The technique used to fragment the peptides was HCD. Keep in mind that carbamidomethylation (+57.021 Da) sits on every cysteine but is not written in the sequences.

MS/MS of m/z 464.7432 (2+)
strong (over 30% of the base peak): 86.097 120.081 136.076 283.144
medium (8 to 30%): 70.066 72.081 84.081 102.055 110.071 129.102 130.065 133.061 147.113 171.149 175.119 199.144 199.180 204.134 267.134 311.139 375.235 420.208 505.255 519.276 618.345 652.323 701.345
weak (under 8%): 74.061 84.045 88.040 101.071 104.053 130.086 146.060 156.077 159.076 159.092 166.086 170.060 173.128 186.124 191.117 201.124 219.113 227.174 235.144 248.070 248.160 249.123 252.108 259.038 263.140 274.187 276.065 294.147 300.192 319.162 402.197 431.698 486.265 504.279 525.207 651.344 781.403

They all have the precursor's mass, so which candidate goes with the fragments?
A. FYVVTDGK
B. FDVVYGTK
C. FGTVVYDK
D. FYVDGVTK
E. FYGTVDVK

Answer: A

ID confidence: 99%
Peak assignments:
120.081 → immonium F
283.144 → a2
136.076 → immonium Y
618.345 → y6
204.134 → y2
72.081 → immonium V
311.139 → b2
519.276 → y5
420.208 → y4
84.081 → immonium K-NH3
129.102 → y1-H2O
199.144 → int(VV)
171.149 → int(VV-CO)
147.113 → y1
319.162 → y3
201.124 → int(VT)
88.040 → immonium D
130.086 → y1-NH3
781.403 → y7
74.061 → immonium T
186.124 → y2-H2O
263.140 → int(YV)
235.144 → int(YV-CO)
402.197 → y4-H2O
173.128 → int(VT-CO)
300.192 → int(VVT)